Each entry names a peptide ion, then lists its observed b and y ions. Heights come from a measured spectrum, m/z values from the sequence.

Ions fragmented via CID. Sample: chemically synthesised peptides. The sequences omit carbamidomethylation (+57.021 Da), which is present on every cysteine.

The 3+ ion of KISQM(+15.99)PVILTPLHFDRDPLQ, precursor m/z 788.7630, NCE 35
357.213 83 y3,
372.188 42 y6^2,
400.720 42 b7^2,
445.722 21 y7^2,
457.277 62 b4,
472.240 42 y4,
513.804 21 b9^2,
514.251 208 y8^2,
564.328 104 b10^2,
570.793 62 y9^2,
604.312 146 b5,
612.855 125 b11^2,
619.320 458 y10^2,
628.341 104 y5,
669.844 229 y11^2,
701.365 146 b6,
726.386 146 y12^2,
737.926 333 b13^2,
743.368 187 y6,
800.433 62 b7,
811.460 166 b14^2,
832.462 229 y14^2,
868.974 208 b15^2,
880.988 291 y15^2,
890.437 458 y7,
913.518 187 b8,
947.024 62 b16^2,
954.506 83 y16^2,
1004.538 708 b17^2,
1018.535 83 y17^2,
1026.602 125 b9,
1027.496 291 y8,
1053.064 187 b18^2,
1062.051 208 y18^2,
1109.606 999 b19^2,
1118.593 187 y19^2,
1127.649 291 b10,
1140.580 42 y9,
1237.632 270 y10,
1337.786 104 b12,
1338.680 146 y11,
1451.764 21 y12

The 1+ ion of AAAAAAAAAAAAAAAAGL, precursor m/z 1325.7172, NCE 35
569.304 20 b8,
640.341 30 b9,
711.378 50 b10,
782.416 150 b11,
853.453 200 b12,
924.490 360 b13,
995.527 579 b14,
1066.564 789 b15,
1137.601 999 b16,
1194.623 480 b17

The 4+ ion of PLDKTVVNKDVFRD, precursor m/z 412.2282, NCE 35
211.144 60 b2,
219.111 70 y3^2,
227.637 40 b4^2,
260.473 20 y6^3,
268.645 80 y4^2,
278.160 50 b5^2,
290.146 40 y2,
326.171 240 b3,
327.695 120 b6^2,
331.510 20 y8^3,
332.534 30 b9^3,
370.877 250 b10^3,
377.229 30 b7^2,
390.206 80 y6^2,
398.216 110 y10^3,
403.899 190 b11^3,
437.214 360 y3,
440.914 110 y11^3,
447.227 240 y7^2,
452.922 20 b12^3,
454.266 609 b4,
479.256 390 y12^3,
496.762 999 y8^2,
498.298 200 b9^2,
504.956 40 b13^3,
516.951 599 y13^3,
536.283 230 y4,
546.296 569 y9^2,
555.314 40 b5,
596.820 110 y10^2,
651.310 180 y5,
654.382 20 b6,
660.867 20 y11^2,
718.381 10 y12^2,
753.451 20 b7,
779.405 20 y6,
867.493 10 b8,
893.448 10 y7

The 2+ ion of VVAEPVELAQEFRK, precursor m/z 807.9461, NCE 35
270.181 50 b3,
303.214 30 y2,
399.224 110 b4,
450.282 80 y3,
496.277 20 b5,
510.777 30 y8^2,
560.311 30 y9^2,
579.325 90 y4,
595.345 30 b6,
608.838 969 y10^2,
673.359 270 y11^2,
707.383 190 y5,
708.878 529 y12^2,
724.388 70 b7,
734.893 50 b13^2,
758.412 190 y13^2,
778.421 350 y6,
837.472 40 b8,
891.505 190 y7,
908.509 40 b9,
1020.547 190 y8,
1036.567 20 b10,
1119.616 70 y9,
1165.610 30 b11,
1216.668 999 y10,
1312.678 40 b12,
1345.711 50 y11,
1416.748 130 y12,
1468.779 50 b13

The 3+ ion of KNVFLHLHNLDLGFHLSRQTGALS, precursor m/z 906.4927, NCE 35
489.282 53 b4,
535.291 105 y10^2,
576.299 105 y6,
602.366 210 b5,
608.851 105 b10^2,
637.336 105 y12^2,
666.365 316 b11^2,
693.878 842 y13^2,
722.907 210 b12^2,
732.400 210 y7,
739.425 263 b6,
751.417 263 b13^2,
807.934 105 y15^2,
819.432 789 y8,
824.952 999 b14^2,
852.509 421 b7,
864.955 421 y16^2,
893.481 473 b15^2,
932.516 526 y9,
933.484 631 y17^2,
950.023 684 b16^2,
989.568 316 b8,
993.539 105 b17^2,
1058.556 684 y19^2,
1069.575 368 y10,
1071.590 316 b18^2,
1103.611 53 b9,
1115.098 316 y20^2,
1135.619 263 b19^2,
1186.143 105 b20^2,
1188.632 473 y21^2,
1214.653 158 b21^2,
1216.643 210 y11,
1238.166 263 y22^2,
1250.172 631 b22^2,
1273.665 158 y12,
1295.188 368 y23^2,
1306.714 53 b23^2,
1331.722 578 b11,
1386.749 210 y13,
1444.806 53 b12,
1501.776 53 y14

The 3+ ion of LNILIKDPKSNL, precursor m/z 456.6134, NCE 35
228.134 240 b2,
246.145 10 y2,
279.666 50 y5^2,
337.179 20 y6^2,
341.218 150 b3,
348.244 20 b6^2,
401.227 90 y7^2,
405.758 190 b7^2,
514.311 310 y9^2,
518.332 10 b9^2,
558.325 200 y5,
561.848 50 b10^2,
567.386 40 b5,
570.853 759 y10^2,
618.869 999 b11^2,
627.874 290 y11^2,
673.352 70 y6,
801.446 10 y7,
810.508 50 b7

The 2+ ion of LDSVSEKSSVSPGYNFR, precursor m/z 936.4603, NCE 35
316.150 10 b3,
322.187 20 y2,
436.230 40 y3,
502.251 10 b5,
599.294 30 y4,
621.317 70 y11^2,
631.293 50 b6,
656.315 50 y5,
685.839 20 y12^2,
729.355 150 y13^2,
753.368 859 y6,
759.388 70 b7,
778.889 50 y14^2,
822.405 999 y15^2,
840.400 909 y7,
846.420 150 b8,
879.918 50 y16^2,
939.468 10 y8,
1026.500 370 y9,
1032.521 200 b10,
1113.532 839 y10,
1119.553 180 b11,
1241.627 270 y11,
1370.670 80 y12,
1436.690 20 b14,
1457.702 130 y13,
1550.733 10 b15,
1697.802 10 b16

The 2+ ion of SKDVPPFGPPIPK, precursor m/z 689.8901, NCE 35
216.134 20 b2,
244.166 40 y2,
331.161 40 b3,
430.230 270 b4,
475.279 40 y9^2,
527.282 20 b5,
551.355 30 y5,
608.377 40 y6,
771.404 30 b7,
828.425 30 b8,
852.498 70 y8,
949.551 999 y9,
1048.619 70 y10,
1135.615 180 b11,
1163.646 110 y11

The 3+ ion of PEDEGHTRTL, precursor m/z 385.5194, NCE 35
227.103 272 b2,
314.182 272 y5^2,
333.130 363 b6^2,
342.130 999 b3,
342.693 818 y6^2,
389.251 91 y3,
407.214 363 y7^2,
464.728 908 y8^2,
471.172 363 b4,
490.298 636 y4,
512.228 363 b9^2,
529.249 908 y9^2

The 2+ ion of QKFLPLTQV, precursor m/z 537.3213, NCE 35
246.145 50 y2,
347.193 100 y3,
404.229 40 b3,
414.753 20 b7^2,
460.277 40 y4,
478.782 400 b8^2,
517.313 390 b4,
557.329 999 y5,
670.413 30 y6,
727.450 70 b6,
817.482 60 y7,
828.498 100 b7,
956.556 20 b8

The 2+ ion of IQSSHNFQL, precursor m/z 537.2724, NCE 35
242.150 180 b2,
260.160 60 y2,
277.140 10 b5^2,
329.182 20 b3,
373.185 10 y6^2,
407.229 110 y3,
416.214 240 b4,
471.725 999 b8^2,
480.730 180 y8^2,
521.272 40 y4,
553.273 20 b5,
658.331 10 y5,
667.316 40 b6,
745.363 30 y6,
814.384 190 b7,
832.395 310 y7,
942.443 70 b8,
960.453 20 y8

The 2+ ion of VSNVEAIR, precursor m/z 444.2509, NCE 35
175.119 240 y1,
187.108 230 b2,
288.203 110 y2,
294.179 20 y5^2,
301.151 150 b3,
351.201 180 y6^2,
359.240 240 y3,
394.717 130 y7^2,
400.219 440 b4,
488.283 999 y4,
529.262 100 b5,
587.351 310 y5,
600.299 60 b6,
701.394 649 y6,
713.383 100 b7,
788.426 210 y7